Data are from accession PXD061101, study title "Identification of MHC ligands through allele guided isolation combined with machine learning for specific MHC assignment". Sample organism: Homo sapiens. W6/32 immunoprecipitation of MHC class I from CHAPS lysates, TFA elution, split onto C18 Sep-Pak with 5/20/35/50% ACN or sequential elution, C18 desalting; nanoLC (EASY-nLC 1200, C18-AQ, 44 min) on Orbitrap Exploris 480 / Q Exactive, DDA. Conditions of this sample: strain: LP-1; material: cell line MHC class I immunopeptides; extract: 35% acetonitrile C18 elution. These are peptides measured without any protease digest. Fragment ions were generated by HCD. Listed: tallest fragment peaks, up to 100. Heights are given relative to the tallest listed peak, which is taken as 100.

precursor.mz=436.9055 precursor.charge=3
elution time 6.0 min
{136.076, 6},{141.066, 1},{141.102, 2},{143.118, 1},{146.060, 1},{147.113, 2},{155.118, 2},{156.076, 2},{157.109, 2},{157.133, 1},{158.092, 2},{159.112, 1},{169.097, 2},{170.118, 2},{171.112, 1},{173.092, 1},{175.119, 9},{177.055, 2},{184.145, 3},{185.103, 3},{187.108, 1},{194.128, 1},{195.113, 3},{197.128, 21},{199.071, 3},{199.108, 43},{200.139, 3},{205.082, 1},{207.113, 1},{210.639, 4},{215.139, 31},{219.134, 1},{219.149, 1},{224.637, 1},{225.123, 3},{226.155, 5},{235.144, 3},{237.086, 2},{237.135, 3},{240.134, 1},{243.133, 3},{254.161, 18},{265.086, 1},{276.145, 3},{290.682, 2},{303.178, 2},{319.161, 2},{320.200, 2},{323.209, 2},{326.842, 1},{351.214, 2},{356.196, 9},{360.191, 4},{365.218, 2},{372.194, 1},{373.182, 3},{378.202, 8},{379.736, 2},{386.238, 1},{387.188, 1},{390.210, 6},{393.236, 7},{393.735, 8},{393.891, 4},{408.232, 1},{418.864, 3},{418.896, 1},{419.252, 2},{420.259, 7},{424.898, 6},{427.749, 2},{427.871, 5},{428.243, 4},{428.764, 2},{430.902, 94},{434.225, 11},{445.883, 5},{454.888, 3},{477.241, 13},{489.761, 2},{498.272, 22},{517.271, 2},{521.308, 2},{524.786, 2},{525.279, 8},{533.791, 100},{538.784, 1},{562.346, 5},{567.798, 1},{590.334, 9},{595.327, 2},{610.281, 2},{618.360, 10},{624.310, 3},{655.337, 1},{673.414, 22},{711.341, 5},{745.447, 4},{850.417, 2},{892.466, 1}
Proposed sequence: EIAKRSFSSQR 75% / ELAKRSFSSQR 25%
Precursor neutral mass: 1307.695 Da
Ions assigned, assuming the first: 157.109 y1-H2O+, 158.092 y1-NH3+, 175.119 y1+, 200.139 int AK, 215.139 a2+, 225.123 b2-H2O+, 243.133 b2+, 290.682 b5-H2O++, 303.178 y2+, 356.196 y9+++, 373.182 y3-NH3+, 390.210 y3+, 393.891 y10+++, 430.902 precursor-H2O+++, 434.225 y7++, 477.241 y4+, 489.761 y8-NH3++, 498.272 y8++, 524.786 y9-H2O++, 525.279 y9-NH3++, 533.791 y9++, 567.798 b10++, 590.334 y10++, 624.310 y5+, 711.341 y6+, 850.417 y7-NH3+